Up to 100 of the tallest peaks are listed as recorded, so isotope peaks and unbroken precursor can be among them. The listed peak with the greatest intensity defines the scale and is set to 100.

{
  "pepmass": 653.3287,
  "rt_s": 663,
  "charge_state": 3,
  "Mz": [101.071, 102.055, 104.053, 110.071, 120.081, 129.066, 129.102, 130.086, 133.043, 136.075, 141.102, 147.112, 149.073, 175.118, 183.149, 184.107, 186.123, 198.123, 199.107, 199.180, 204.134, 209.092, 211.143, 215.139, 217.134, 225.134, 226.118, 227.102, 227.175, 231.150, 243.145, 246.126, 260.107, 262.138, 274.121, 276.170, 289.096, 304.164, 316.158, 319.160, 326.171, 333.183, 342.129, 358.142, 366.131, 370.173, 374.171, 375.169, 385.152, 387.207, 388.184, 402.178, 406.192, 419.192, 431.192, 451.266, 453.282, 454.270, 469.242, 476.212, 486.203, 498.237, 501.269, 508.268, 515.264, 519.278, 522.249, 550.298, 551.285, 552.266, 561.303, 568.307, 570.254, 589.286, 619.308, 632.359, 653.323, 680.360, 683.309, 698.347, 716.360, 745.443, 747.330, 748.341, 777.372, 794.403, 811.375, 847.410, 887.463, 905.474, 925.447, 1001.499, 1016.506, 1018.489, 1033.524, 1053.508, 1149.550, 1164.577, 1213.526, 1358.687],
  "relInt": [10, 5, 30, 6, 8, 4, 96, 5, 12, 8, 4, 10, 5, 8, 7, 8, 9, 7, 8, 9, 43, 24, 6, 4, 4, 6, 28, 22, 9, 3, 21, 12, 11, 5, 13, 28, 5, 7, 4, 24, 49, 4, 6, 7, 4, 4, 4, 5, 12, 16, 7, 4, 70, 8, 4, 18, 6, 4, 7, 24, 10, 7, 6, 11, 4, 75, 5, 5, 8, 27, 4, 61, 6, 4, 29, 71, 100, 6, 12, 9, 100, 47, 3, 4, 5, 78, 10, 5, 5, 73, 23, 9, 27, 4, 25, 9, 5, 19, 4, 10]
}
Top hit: NKPLDPEMQC(cam)LLLSDGK (99%)
Modifications: carbamidomethylation on C10; Chemical formula: C83H140N22O28S2; Theoretical neutral mass: 1956.9649 Da; Precursor error: -0.3 ppm; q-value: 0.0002; Precursor neutral mass: 1956.964 Da; Order not fixed by the main ion series: N1-K2, P3-L4
Annotated peaks:
- Q immonium, 101.071
- E immonium, 102.055
- M immonium, 104.053
- y1-H2O, 129.102
- y1-NH3, 130.086
- C(cam) immonium, 133.043
- y1, 147.112
- internal PL-CO, 183.149
- y2-H2O, 186.123
- internal PE-CO, 199.107
- internal LL-CO, 199.180
- y2, 204.134
- internal PE-H2O, 209.092
- internal PL, 211.143
- b2-H2O, 225.134
- b2-NH3, 226.118
- internal PE, 227.102
- internal LL, 227.175
- b2, 243.145
- internal C(cam)L-CO, 246.126
- internal MQ, 260.107
- internal C(cam)L, 274.121
- internal QC(cam), 289.096
- y3, 319.160
- internal PLD, 326.171
- b6²⁺, 333.183
- internal DPE, 342.129
- internal PEM, 358.142
- internal C(cam)LL, 387.207
- y4-H2O, 388.184
- internal QC(cam)L, 402.178
- y4, 406.192
- b4, 453.282
- internal PEMQ, 486.203
- y5-H2O, 501.269
- y9-H2O²⁺, 508.268
- internal QC(cam)LL, 515.264
- y5, 519.278
- b5-H2O, 550.298
- b5-NH3, 551.285
- internal PLDPE, 552.266
- b5, 568.307
- y6, 632.359
- precursor³⁺, 653.323
- internal PLDPEM, 683.309
- y7, 745.443
- b7-NH3, 777.372
- b7, 794.403
- y8-H2O, 887.463
- y8, 905.474
- b8, 925.447
- y9-NH3, 1016.506
- y9, 1033.524
- b9, 1053.508
- y10, 1164.577
- b10, 1213.526

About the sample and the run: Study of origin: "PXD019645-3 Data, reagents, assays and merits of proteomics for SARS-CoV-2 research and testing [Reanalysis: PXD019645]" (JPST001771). Experimental condition: material: cells. enzyme=trypsin. Acquired on Orbitrap Fusion Lumos.